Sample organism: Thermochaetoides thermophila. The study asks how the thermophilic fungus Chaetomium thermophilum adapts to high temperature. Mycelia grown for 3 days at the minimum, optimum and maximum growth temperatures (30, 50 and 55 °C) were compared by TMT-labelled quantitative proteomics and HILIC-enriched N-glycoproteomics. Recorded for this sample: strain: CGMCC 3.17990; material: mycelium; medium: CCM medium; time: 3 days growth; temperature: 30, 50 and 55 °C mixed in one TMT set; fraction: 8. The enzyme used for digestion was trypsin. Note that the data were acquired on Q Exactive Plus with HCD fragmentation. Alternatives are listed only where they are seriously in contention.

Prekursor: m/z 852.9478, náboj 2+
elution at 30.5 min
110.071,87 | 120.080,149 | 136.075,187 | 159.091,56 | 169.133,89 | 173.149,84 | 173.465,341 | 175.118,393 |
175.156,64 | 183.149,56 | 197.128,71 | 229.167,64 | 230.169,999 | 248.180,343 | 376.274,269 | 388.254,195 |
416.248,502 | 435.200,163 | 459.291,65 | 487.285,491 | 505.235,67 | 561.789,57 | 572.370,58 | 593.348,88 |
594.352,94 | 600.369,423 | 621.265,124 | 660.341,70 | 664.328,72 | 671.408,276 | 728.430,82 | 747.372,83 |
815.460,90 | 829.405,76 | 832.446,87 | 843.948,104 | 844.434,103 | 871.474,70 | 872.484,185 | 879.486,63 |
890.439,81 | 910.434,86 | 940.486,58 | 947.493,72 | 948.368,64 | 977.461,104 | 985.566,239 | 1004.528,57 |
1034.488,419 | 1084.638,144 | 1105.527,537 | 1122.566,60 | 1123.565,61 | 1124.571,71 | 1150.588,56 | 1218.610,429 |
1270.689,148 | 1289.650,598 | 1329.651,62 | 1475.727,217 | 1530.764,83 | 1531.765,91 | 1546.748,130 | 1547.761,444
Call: [+229.1629]-WALAGSGLVGEMER
Match confidence: 0.99
Mods: a TMT 6/10/11-plex tag on the N-terminus
Molecular formula: C72[13C]4H122N19[15N]O22S
Theoretical neutral mass: 1703.8868 Da
Precursor mass error: -3.4 ppm
Bond coverage: 11 of 13
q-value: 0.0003
Protein match: Small ribosomal subunit protein mS29 (CTHT_0057250, G0SCH5)
Precursor neutral mass: 1703.881 Da
Peaks accounted for:
159.091: imm W
175.118: y1
230.169: tag ion
388.254: a1
416.248: b1
435.200: y3
459.291: a2
487.285: b2
572.370: a3
600.369: b3
621.265: y5
671.408: b4
728.430: b5
815.460: b6
843.948: precursor-H2O++
844.434: precursor-NH3++
872.484: b7
890.439: y8
977.461: y9
985.566: b8
1034.488: y10
1084.638: b9
1105.527: y11
1218.610: y12
1270.689: b11
1289.650: y13
1530.764: b13
1531.765: b13 isotope